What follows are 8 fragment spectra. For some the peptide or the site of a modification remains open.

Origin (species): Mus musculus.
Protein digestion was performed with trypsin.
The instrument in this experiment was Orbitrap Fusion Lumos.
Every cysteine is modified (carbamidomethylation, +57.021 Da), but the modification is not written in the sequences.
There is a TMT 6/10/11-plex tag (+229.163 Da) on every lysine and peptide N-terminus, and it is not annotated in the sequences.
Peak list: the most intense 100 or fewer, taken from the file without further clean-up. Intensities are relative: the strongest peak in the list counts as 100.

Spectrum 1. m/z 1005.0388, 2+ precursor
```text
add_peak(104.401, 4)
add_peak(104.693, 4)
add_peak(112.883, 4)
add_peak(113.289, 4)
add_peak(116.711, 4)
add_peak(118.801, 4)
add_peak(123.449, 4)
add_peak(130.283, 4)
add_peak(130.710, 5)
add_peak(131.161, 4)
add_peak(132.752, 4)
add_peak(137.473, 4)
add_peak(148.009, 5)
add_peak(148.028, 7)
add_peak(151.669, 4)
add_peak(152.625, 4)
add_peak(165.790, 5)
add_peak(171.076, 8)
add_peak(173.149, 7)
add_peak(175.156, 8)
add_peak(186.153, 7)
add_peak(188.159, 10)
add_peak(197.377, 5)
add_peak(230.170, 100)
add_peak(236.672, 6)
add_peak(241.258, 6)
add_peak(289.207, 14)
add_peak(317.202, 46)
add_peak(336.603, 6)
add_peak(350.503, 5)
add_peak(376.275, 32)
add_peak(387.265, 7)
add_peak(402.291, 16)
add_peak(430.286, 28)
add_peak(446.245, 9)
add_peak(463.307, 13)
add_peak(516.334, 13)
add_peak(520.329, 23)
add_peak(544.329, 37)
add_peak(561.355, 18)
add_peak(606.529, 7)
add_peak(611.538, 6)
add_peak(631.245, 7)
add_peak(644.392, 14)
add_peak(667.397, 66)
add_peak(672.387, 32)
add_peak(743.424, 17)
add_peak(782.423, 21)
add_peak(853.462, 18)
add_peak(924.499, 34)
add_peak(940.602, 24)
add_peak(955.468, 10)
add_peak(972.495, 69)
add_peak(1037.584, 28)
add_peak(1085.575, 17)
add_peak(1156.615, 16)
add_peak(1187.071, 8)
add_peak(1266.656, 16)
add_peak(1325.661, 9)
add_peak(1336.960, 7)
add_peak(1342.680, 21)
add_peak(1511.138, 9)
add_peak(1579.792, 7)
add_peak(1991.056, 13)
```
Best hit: no confident match
Precursor neutral mass: 2008.063 Da

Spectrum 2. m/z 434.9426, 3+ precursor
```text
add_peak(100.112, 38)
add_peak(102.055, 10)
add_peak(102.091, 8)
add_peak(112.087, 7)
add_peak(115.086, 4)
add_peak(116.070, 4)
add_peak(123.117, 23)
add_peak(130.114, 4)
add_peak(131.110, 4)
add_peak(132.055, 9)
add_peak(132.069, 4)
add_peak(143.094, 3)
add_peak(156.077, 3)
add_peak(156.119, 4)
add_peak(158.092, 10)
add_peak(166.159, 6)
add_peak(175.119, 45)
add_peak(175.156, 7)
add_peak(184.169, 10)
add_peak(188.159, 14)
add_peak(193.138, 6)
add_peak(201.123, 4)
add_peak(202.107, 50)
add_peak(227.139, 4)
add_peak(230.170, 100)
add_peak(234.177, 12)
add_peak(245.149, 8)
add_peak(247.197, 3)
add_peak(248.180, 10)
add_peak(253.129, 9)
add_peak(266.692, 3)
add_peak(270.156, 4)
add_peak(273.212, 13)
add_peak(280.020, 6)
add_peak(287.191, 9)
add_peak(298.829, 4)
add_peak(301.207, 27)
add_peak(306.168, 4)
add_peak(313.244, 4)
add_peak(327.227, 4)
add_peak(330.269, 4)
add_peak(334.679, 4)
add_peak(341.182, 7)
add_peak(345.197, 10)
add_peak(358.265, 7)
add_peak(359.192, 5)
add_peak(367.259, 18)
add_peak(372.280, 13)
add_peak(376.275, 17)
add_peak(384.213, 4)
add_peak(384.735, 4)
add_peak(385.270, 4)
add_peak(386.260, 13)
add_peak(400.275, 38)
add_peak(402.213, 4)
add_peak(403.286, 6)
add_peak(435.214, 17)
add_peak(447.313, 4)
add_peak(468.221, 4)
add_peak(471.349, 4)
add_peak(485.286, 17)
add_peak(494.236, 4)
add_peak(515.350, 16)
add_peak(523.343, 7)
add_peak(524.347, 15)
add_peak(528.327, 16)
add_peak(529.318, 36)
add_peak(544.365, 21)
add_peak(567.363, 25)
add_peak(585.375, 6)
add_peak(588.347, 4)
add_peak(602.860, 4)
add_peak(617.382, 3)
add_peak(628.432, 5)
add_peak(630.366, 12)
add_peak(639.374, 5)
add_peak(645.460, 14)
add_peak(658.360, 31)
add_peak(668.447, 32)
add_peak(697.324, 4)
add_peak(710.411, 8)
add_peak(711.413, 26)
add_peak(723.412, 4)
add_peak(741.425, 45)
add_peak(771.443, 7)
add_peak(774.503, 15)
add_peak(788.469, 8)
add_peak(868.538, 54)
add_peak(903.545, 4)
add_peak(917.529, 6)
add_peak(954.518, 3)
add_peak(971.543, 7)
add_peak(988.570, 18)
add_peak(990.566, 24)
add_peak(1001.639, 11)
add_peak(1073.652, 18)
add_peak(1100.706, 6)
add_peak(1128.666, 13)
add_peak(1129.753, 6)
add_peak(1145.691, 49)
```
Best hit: AVEELKR
Probability correct: 0.95
Molecular formula: C52[13C]8H105N13[15N]2O16; Theoretical neutral mass: 1301.8073 Da; Error: -1.0 ppm; Cleavages seen: 6 of 6; Precursor neutral mass: 1301.806 Da
Fragment annotation:
102.055 imm E
112.087 imm R-NH3
158.092 y1-NH3
175.119 y1
230.170 whole tag
266.692 y2++
273.212 a1
301.207 b1
372.280 a2
400.275 b2
515.350 y2-NH3
529.318 b3
628.432 y3-NH3
630.366 a4
645.460 y3
658.360 b4
771.443 b5
774.503 y4
903.545 y5

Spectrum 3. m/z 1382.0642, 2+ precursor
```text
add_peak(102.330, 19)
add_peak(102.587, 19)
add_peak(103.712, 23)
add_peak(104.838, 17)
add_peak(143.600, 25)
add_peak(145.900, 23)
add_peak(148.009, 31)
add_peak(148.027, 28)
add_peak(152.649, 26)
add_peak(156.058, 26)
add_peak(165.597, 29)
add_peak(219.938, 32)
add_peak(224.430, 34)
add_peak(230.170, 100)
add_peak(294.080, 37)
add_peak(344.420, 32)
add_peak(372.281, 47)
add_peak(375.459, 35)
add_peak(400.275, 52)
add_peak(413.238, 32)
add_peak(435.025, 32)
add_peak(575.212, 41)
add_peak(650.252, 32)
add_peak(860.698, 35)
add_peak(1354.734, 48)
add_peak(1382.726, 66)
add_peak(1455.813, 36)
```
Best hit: no reliable match
Precursor neutral mass: 2762.114 Da

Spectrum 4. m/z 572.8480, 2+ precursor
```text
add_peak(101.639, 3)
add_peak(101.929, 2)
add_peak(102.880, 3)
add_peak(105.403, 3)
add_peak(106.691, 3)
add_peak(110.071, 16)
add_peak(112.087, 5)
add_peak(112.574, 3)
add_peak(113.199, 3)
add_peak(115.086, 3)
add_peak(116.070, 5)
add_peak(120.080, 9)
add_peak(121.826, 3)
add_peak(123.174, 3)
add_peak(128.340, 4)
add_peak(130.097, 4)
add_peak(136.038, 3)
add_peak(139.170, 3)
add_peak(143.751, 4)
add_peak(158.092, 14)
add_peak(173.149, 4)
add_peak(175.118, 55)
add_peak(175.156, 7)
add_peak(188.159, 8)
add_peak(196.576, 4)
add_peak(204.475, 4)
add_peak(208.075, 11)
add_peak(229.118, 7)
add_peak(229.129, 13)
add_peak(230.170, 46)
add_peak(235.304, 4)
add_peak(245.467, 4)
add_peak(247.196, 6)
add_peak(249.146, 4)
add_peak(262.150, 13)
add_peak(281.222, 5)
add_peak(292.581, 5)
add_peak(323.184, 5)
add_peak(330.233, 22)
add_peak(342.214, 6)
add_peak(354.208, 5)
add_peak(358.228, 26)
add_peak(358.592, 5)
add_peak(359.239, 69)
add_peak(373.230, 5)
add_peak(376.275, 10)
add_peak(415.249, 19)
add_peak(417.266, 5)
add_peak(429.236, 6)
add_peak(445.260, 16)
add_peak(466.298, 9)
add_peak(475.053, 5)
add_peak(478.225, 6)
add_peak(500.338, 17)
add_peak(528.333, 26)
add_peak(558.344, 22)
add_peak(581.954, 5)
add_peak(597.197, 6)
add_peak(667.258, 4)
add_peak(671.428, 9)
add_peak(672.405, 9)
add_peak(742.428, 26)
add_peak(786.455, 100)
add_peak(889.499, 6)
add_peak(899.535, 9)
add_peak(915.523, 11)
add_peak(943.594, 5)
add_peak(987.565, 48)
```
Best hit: QSLLDLAR
Probability correct: 0.85
Molecular formula: C47[13C]4H90N13[15N]O15; Theoretical neutral mass: 1143.6815 Da; Error: -0.0 ppm; Cleavages seen: 7 of 7; From protein: Branched-chain-amino-acid aminotransferase, mitochondrial (Bcat2, O35855); Taxon: Mus musculus; Precursor neutral mass: 1143.681 Da
Fragment annotation:
112.087 imm R-NH3
158.092 y1-NH3
175.118 y1
229.118 internal-LD
229.129 y2-NH3
230.170 whole tag
330.233 a1
342.214 y3-NH3
358.228 b1
359.239 y3
417.266 a2
429.236 internal-SLLD
445.260 b2
558.344 b3
671.428 b4
786.455 b5
899.535 b6

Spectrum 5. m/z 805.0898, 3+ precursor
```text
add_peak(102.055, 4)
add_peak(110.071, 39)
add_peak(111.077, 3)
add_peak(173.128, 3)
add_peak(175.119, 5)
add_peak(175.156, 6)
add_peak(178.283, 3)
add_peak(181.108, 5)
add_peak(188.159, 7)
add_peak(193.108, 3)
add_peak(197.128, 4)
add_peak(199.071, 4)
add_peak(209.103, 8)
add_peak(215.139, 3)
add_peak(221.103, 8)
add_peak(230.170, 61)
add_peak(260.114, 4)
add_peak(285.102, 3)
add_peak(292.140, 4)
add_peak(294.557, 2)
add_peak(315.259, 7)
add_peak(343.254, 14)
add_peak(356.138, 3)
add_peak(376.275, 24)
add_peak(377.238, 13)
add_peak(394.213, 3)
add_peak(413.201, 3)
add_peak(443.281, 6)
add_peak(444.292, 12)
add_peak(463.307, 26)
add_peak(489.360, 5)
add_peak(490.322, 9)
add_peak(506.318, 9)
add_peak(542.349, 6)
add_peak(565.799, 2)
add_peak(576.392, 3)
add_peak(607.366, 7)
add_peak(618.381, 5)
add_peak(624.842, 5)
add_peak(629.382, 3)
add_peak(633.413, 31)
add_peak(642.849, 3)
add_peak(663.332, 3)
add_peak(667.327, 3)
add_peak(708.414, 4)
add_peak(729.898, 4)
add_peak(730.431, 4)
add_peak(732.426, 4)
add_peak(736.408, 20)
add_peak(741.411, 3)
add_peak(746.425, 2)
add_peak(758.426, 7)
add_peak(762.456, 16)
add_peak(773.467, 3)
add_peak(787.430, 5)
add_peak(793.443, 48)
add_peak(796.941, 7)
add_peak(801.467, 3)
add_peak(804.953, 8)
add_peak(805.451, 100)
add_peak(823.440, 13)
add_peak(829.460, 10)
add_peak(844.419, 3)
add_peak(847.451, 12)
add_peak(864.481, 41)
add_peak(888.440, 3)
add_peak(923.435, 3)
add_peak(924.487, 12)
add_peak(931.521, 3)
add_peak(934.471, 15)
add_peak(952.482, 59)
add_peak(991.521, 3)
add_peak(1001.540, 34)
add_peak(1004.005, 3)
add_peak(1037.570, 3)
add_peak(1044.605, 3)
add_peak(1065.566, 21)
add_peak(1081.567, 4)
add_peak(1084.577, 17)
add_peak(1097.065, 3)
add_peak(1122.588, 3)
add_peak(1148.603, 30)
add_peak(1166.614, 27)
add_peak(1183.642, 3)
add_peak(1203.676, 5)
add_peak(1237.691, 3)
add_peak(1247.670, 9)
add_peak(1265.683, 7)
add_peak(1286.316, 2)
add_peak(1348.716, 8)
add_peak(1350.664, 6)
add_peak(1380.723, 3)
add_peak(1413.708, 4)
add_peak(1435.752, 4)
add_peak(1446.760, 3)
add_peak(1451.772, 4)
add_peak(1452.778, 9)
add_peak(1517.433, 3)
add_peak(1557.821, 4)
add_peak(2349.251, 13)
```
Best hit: unidentified
Precursor neutral mass: 2412.248 Da

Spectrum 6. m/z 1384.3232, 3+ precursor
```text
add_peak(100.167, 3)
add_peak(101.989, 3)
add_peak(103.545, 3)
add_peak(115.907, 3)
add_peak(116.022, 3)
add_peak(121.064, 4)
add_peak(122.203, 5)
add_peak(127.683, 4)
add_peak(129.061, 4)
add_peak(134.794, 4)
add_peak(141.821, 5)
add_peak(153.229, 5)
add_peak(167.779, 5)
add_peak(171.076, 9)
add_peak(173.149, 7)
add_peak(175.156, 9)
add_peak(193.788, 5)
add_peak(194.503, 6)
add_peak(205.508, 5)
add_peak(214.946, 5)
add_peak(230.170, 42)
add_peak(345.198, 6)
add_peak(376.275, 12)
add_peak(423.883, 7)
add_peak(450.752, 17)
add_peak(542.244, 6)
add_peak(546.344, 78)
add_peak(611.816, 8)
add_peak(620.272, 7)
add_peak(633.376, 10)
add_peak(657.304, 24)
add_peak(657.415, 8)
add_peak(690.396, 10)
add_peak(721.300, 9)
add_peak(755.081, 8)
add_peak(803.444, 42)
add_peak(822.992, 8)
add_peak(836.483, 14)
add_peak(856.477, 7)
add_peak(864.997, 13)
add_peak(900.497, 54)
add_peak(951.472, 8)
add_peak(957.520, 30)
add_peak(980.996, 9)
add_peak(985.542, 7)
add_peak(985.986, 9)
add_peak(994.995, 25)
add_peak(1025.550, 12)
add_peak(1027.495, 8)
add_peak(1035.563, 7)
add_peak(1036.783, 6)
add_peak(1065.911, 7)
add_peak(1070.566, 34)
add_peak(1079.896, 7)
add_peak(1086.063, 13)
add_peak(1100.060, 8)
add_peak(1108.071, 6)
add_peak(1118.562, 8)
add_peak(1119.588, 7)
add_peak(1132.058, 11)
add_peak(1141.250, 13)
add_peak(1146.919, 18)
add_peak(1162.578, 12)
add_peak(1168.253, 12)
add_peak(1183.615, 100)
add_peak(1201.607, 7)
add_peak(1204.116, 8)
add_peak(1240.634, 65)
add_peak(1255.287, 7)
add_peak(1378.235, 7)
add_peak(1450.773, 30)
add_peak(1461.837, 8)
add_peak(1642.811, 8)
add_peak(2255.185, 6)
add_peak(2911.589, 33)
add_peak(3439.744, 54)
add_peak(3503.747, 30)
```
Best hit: unassigned
Precursor neutral mass: 4149.948 Da

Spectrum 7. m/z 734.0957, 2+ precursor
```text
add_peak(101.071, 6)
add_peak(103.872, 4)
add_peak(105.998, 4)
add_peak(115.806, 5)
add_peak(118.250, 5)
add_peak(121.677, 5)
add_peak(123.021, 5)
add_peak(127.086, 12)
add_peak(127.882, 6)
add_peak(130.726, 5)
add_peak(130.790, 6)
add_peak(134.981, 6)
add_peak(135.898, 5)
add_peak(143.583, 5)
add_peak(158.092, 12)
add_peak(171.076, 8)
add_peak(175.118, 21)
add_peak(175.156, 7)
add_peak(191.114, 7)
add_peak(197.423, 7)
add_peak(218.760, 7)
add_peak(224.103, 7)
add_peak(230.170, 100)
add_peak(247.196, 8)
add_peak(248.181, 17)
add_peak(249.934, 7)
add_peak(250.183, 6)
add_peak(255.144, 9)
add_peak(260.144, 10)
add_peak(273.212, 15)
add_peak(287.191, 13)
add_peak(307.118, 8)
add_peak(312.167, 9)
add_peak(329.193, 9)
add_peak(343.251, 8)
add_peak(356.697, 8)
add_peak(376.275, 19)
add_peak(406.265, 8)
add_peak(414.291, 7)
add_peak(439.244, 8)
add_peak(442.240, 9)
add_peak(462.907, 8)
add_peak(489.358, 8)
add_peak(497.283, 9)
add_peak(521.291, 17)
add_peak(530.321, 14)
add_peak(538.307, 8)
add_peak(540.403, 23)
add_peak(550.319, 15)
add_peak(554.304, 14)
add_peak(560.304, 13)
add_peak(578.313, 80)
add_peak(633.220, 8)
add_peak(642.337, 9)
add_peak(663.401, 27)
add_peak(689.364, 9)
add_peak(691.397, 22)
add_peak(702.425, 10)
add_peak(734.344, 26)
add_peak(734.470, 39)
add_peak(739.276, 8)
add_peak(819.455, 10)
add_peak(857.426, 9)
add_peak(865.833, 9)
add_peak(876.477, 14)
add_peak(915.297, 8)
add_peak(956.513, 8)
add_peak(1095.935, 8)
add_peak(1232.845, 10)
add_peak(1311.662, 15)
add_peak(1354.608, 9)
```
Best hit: unidentified
Precursor neutral mass: 1466.177 Da

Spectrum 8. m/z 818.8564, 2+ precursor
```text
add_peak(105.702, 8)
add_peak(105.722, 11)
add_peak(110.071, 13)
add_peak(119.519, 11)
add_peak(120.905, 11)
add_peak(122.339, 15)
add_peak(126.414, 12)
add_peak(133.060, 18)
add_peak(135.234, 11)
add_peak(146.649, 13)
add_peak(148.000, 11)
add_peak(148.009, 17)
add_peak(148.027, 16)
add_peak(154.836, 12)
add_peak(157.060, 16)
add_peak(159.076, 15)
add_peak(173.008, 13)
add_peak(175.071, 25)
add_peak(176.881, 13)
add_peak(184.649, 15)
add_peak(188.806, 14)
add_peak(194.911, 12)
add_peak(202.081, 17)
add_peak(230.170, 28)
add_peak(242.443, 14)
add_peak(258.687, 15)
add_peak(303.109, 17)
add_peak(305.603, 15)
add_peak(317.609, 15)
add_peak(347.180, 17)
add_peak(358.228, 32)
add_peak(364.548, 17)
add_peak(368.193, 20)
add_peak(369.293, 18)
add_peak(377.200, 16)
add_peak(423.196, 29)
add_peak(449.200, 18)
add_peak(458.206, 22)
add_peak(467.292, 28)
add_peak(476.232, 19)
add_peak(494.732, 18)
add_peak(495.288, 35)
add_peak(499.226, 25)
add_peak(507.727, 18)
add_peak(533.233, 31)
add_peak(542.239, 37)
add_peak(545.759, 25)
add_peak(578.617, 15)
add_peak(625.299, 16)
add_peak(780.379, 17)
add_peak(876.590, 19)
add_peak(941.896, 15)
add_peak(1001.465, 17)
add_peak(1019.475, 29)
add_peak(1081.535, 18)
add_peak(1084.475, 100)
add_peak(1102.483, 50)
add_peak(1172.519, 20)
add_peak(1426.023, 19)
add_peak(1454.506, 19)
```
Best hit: not identified
Precursor neutral mass: 1635.698 Da